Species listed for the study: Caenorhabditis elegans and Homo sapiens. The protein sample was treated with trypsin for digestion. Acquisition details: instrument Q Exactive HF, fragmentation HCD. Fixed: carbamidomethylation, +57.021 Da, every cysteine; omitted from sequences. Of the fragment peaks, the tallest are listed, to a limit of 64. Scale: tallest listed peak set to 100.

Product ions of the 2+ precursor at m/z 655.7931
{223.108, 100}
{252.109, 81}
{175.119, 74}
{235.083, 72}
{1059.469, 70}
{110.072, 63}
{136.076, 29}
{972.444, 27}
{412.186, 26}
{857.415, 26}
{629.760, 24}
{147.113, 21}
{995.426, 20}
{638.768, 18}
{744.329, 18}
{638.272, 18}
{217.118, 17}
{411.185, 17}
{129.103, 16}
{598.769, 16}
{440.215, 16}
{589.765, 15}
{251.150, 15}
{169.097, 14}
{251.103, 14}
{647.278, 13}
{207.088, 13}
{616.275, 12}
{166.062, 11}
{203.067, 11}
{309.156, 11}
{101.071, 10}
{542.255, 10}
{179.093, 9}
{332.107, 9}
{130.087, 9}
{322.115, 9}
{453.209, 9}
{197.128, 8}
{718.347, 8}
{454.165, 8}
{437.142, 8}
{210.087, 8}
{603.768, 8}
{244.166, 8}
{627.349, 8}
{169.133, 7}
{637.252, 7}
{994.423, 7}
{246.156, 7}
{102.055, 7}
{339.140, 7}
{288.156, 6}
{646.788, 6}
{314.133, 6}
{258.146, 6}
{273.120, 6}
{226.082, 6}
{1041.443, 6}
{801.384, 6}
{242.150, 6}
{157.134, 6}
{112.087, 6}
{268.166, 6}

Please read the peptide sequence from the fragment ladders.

With a charge of 2+, the precursor at m/z 655.7931 amounts to 1309.572 Da as a neutral molecule.

y ions in order from the C-terminus, measured from water plus a proton (19.018):
y1 175.119: +156.101 = R
y3 453.209: +278.090 = perhaps D + Y, or F + M, or M + M(+15.99) (order unknown)
y4 616.275: +163.066 = Y
y5 744.329: +128.054 = Q
y6 857.415: +113.086 = L/I
y7 972.444: +115.029 = D
y8 1059.469: +87.025 = S
Last y ion to MH+: 251.11 = perhaps H + N (order unknown)

Series: b; read from: N-terminus; start: a proton (1.007):
b2 252.109: +251.102 = perhaps H + N (order unknown)
b3 339.140: +87.031 = S
b4 454.165: +115.025 = D

The steps fix <gap 251.102>SDLQY<gap 278.090>R, where a mass stands for residues that they leave open. Leu and Ile weigh the same, so both are written L.

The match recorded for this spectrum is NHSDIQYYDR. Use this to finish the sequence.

Gap 251.102 -> NH (251.102)
Gap 278.090 -> YD (278.090)
Its calculated mass is 1309.569 Da, and the precursor gives 1309.572.

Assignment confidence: 99%
Fragment matches: 101.07 = immonium Q; 110.07 = immonium H; 112.09 = immonium R-NH3; 136.08 = immonium Y; 175.12 = y1; 203.07 = int. SD; 235.08 = b2-NH3; 242.15 = int. IQ; 252.11 = b2; 273.12 = y2-NH3; 322.12 = b3-NH3; 339.14 = b3; 437.14 = b4-NH3; 453.21 = y3; 454.17 = b4; 589.77 = y9-H2O²⁺; 598.77 = y9²⁺; 616.28 = y4; 646.79 = p-H2O²⁺; 647.28 = p-NH3²⁺; 744.33 = y5; 857.42 = y6; 972.44 = y7; 1059.47 = y8